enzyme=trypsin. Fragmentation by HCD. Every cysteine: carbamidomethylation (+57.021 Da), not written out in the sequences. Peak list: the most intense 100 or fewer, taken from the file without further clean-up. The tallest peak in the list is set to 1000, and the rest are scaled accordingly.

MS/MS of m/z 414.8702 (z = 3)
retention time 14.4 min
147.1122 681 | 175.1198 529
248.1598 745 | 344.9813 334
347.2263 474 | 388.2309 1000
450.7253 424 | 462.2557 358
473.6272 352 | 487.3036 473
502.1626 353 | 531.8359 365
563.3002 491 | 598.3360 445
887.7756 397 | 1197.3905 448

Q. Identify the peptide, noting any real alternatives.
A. NEVHAETDVTK
Confidence in the match: very high

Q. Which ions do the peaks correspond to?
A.
ion	m/z
y1	147.1122
y2	248.1598
y3	347.2263
y8(2+)	450.7253
y4	462.2557
y5	563.3002

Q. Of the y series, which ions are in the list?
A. y1, y2, y3, y4, y5 and y8.

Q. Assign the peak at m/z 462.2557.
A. Assignment for m/z 462.2557: y4, i.e. the last 4 residues (DVTK), charge 1+.